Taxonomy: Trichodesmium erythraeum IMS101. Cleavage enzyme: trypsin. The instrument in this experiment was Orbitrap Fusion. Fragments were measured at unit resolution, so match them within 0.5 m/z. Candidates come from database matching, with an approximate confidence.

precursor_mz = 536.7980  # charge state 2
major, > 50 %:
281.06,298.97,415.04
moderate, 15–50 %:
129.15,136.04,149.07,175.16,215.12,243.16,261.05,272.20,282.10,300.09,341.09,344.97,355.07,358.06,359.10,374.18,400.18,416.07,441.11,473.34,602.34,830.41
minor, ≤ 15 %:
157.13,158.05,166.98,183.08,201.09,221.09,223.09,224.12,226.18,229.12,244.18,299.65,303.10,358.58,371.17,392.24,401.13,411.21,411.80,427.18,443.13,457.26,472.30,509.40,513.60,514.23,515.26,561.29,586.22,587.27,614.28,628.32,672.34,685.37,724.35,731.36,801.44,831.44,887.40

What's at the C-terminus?
K, that is, lysine.

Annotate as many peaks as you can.
261.05 -> y2 +NK | 374.18 -> y3 +I | 473.34 -> y4 +V | 602.34 -> y5 +E | 731.36 -> y6 +E | 830.41 -> y7 +V | 243.16 -> b2 +IE | 215.12 -> a2 | 831.44 -> y7 isotope

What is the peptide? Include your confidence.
{"IEVEEVINK": 0.99}

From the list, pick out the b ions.
b2.

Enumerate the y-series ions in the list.
y2, y3, y4, y5, y6 and y7.

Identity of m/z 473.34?
That's y4 at m/z 473.34, in other words the last 4 residues (VINK), charge 1+.